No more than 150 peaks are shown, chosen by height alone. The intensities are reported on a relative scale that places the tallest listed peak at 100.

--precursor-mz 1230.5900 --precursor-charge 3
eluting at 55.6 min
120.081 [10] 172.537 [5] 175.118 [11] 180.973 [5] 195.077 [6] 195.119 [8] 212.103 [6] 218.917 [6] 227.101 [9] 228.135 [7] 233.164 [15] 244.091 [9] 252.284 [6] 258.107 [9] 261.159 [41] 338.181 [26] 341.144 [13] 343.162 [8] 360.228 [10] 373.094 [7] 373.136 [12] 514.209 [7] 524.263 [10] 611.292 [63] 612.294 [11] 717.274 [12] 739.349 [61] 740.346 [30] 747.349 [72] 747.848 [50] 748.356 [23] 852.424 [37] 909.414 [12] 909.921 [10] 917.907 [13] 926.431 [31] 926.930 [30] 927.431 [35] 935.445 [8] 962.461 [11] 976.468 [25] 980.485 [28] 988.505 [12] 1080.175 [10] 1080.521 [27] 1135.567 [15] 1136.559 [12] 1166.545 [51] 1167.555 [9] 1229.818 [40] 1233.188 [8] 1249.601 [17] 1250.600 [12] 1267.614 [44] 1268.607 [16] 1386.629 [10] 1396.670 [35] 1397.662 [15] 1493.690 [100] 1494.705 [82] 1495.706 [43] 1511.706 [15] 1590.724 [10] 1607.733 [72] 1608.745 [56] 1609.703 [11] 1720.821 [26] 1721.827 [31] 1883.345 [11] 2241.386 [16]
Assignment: LFVQDEKGAFNFDQETVINPETGEQIQSWYR picked at isotope +1
ID confidence: 90%
Modifications: none
Chemical formula: C166H242N42O54
Explained intensity: 88%
Bond coverage: 21 of 30
Protein match: Dipeptidyl peptidase 3 (DPP3, Q9NY33)
Position in protein: 460-490
Fragment annotation: 1493.690 y12, 1494.705 y12 13C, 747.349 y12(2+), 1607.733 y13, 611.292 y4, 739.349 y5, 1608.745 y13 13C, 1166.545 y9, 747.848 y12(2+) 13C, 1267.614 y10, 1495.706 y12 13C2, 261.159 b2, 852.424 y6, 927.431 b16-H2O(2+) 13C2, 1396.670 b12, 926.431 b16-H2O(2+), 1721.827 y14 13C, 740.346 y5 13C, 926.930 b16-H2O(2+) 13C, 980.485 y7, 1080.521 y18-H2O(2+), 338.181 y2, 1720.821 y14, 976.468 b17-NH3(2+), 748.356 y12(2+) 13C2, 1249.601 b11, 1268.607 y10 13C, 1397.662 b12 13C, 1135.567 b10, 1511.706 b13, 233.164 a2, 341.144 int. NPE, 988.505 b9, 373.136 int. QDE, 1250.600 b11 13C, 962.461 y7-H2O, 175.118 y1, 612.294 y4 13C, 360.228 b3, 120.081 imm. F, 1590.724 y13-NH3, 524.263 y3, 1386.629 y23(2+), 1167.555 y9 13C, 244.091 int. QD, 258.107 int. QE, 227.101 int. PE, 935.445 b16(2+), 343.162 int. VQD, 514.209 int. PETGE, 228.135 int. VQ, 212.103 int. NP

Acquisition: The biological source of the sample is Homo sapiens. Proteins were proteolysed with trypsin. MS2 fragmentation method: HCD.